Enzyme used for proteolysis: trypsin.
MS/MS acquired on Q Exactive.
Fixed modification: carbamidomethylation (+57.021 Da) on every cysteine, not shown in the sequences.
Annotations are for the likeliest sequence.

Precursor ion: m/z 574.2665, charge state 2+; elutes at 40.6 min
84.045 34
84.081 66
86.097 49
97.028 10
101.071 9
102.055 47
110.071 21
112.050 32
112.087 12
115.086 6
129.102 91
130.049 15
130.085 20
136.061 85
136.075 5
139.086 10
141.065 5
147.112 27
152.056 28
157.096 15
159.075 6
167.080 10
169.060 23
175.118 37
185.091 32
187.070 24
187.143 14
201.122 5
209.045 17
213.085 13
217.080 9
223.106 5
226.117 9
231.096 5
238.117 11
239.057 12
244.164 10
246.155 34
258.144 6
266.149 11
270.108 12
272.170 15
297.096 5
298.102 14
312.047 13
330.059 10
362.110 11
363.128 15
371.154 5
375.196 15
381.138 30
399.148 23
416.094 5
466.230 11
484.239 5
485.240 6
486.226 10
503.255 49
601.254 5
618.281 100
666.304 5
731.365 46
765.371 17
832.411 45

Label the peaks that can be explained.
175.118 → y1 +R
246.155 → y2 +A
375.196 → y3 +E
503.255 → y4 +Q
618.281 → y5 +D
731.365 → y6 +L
832.411 → y7 +T
187.070 → b2 +EG
485.240 → y4-H2O
486.226 → y4-NH3
601.254 → y5-NH3
169.060 → b2-H2O
298.102 → b3-H2O
399.148 → b4-H2O
102.055 → a1
159.075 → a2
84.045 → imm(E-H2O)
86.097 → imm(L/I)
101.071 → imm(Q)
112.087 → imm(R-NH3)

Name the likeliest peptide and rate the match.
EGETLDQEAR
Posterior probability: 99%

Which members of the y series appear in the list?
y1, y2, y3, y4, y5, y6 and y7.

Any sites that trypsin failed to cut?
Zero missed sites.